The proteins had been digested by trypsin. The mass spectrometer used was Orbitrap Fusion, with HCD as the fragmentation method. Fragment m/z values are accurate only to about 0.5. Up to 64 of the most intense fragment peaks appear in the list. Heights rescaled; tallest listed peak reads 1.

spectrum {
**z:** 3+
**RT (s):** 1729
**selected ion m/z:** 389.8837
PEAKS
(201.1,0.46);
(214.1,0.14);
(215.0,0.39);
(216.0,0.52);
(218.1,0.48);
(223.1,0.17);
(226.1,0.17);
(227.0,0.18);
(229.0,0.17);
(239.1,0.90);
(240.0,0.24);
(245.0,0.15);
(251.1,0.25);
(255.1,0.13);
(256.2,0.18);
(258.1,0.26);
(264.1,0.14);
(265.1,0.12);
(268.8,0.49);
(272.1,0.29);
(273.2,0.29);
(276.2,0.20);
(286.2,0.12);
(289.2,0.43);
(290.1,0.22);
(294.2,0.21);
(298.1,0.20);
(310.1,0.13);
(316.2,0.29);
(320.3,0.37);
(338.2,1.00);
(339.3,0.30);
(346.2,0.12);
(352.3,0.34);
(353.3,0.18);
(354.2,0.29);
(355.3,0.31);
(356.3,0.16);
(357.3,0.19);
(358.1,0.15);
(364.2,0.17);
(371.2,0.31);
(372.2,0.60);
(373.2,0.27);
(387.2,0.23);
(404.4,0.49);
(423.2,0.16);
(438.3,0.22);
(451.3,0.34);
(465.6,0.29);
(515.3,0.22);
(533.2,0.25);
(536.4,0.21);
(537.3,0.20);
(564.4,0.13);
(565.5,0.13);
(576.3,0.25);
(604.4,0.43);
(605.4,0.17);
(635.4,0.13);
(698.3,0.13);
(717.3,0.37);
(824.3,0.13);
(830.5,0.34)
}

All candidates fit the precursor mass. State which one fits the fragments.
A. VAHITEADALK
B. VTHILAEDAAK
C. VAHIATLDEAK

B, i.e. VTHILAEDAAK.

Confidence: 99%
Assignments:
ion	m/z
b2	201.1
y2	218.1
b4++	226.1
y3	289.2
a3	310.1
b3	338.2
y4-NH3	387.2
y4	404.4
b4	451.3
y5	533.2
b5	564.4
y6	604.4
y6 isotope	605.4
b6	635.4
y7	717.3
y8	830.5